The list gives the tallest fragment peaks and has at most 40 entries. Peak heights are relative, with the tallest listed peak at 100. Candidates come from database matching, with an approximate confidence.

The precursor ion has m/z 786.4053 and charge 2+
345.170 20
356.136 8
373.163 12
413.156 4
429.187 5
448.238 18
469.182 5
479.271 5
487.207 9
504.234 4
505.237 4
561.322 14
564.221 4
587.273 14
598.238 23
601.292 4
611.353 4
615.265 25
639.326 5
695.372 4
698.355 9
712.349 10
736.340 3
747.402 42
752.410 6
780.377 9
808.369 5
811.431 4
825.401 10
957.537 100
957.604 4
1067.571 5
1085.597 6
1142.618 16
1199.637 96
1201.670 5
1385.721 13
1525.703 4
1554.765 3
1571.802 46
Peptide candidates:
1. WWGGQPIWITAEK - 0.99
Monoisotopic mass: 1570.7932 Da
Intensity explained: 82%
Bonds covered: 8 of 12
Precursor neutral mass: 1570.796 Da
Peaks accounted for: 957.537 (y8); 1199.637 (y11); 1571.802 (p); 747.402 (y6); 615.265 (b5); 598.238 (b5-NH3); 345.170 (a2); 448.238 (y4); 1142.618 (y10); 587.273 (a5); 561.322 (y5); 1385.721 (y12); 373.163 (b2); 825.401 (b7); 487.207 (b4); 1085.597 (y9); 479.271 (y8^2); 429.187 (internal WGGQ); 808.369 (b7-NH3); 611.353 (internal PIWIT)

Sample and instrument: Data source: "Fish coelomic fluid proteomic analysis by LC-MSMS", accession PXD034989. The proteins were cleaved with trypsin. Mass spectrometer: timsTOF Pro.